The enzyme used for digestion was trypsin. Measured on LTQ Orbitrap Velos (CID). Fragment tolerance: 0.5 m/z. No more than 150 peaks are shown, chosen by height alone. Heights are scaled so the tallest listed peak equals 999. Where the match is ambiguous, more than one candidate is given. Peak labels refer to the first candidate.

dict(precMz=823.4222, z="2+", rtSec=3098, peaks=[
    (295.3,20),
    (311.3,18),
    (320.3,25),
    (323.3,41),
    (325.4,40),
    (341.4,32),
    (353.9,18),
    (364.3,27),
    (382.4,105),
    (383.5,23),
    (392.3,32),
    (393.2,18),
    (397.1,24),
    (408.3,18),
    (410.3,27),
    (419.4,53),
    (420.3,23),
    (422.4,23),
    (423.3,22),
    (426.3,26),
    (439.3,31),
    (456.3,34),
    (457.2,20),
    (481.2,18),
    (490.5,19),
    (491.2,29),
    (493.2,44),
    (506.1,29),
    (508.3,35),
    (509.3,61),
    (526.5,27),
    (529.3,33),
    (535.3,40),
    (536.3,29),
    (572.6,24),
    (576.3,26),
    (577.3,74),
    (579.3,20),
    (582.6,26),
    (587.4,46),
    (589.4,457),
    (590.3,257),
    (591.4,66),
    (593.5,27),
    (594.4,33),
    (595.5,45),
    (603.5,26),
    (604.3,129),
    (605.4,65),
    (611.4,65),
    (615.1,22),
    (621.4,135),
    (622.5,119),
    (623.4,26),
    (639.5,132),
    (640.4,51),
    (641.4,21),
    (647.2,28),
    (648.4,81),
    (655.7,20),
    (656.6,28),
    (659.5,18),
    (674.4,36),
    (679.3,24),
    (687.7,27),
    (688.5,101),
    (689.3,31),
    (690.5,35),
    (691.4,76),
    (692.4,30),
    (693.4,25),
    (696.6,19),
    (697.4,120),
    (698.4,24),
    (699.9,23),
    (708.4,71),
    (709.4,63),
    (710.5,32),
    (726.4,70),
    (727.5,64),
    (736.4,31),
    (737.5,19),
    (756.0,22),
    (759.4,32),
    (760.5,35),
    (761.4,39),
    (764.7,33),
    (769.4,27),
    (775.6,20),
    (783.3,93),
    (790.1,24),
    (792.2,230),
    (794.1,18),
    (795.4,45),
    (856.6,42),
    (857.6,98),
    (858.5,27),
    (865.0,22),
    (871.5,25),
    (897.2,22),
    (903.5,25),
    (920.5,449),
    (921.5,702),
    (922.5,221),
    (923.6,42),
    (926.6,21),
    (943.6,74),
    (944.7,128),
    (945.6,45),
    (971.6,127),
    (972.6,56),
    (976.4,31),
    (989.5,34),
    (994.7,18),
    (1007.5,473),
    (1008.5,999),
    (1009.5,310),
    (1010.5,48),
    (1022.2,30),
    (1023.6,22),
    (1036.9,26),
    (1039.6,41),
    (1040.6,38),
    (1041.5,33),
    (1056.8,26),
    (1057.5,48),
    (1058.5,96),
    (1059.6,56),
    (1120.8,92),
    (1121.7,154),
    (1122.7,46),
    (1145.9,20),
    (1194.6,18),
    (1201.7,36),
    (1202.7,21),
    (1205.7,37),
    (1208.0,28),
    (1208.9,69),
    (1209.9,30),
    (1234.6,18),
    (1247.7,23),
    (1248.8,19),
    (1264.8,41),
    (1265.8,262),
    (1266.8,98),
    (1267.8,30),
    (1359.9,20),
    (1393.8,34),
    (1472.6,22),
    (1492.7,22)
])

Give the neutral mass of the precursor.
A neutral mass of 1644.830 Da follows from (m/z − 1.00728) × 2.

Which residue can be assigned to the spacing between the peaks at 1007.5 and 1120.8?
With a residue mass of 113.1, leucine or isoleucine (L/I) matches the gap of 113.3.

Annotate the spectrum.
y5 (589.4) | y6 +M(ox) (736.4) | y8 +PS (920.5) | y9 +S (1007.5) | y10 +I (1120.8) | y11++ +S (604.3) | y12 +G (1264.8) | b4 (382.4) | b5 +G (439.3) | b6 +S (526.5) | b7 +I (639.5) | b8 +S (726.4) | b11 +PSM(ox) (1057.5) | y8-NH3 (903.5) | y9-H2O (989.5) | y12-NH3 (1247.7) | b4-H2O (364.3) | b5-NH3 (422.4) | b6-H2O (508.3) | b6-NH3 (509.3) | b7-H2O (621.4) | b8-H2O (708.4) | b11-H2O (1039.6) | a7 (611.4) | b4 isotope (383.5) | b7 isotope (640.4) | y6 isotope (737.5) | y12-NH3 isotope (1248.8)

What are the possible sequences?
GPVQGSISPSM(ox)PGFLR
Estimated probability: 99%